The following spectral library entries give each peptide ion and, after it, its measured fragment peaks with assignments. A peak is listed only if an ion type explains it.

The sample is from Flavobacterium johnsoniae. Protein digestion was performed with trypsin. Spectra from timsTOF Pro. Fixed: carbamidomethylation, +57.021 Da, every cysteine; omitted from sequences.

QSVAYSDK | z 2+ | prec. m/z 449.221
297.156; 6 "b3-H2O" | 322.139; 3 "internal AYS" | 349.172; 19 "y3" | 494.221; 5 "y4-H2O" | 512.236; 46 "y4" |
531.254; 7 "b5-H2O" | 583.273; 100 "y5" | 682.343; 37 "y6" | 733.317; 12 "b7-H2O" | 769.371; 21 "y7"
Posterior probability: 99%

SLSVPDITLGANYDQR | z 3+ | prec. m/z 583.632
312.153; 5 "internal VPD" | 348.153; 9 "y5^2" | 418.208; 5 "y3" | 459.725; 5 "y8-H2O^2" | 540.303; 27 "internal PDITL" |
581.264; 13 "y4" | 599.312; 7 "b6" | 673.327; 10 "y12-NH3^2" | 678.285; 16 "y5-NH3" | 681.835; 6 "y12^2" |
695.302; 11 "y5" | 766.345; 9 "y6" | 795.416; 9 "b8-H2O" | 823.370; 100 "y7" | 936.472; 55 "y8" |
1037.499; 23 "y9"
Posterior probability: 99%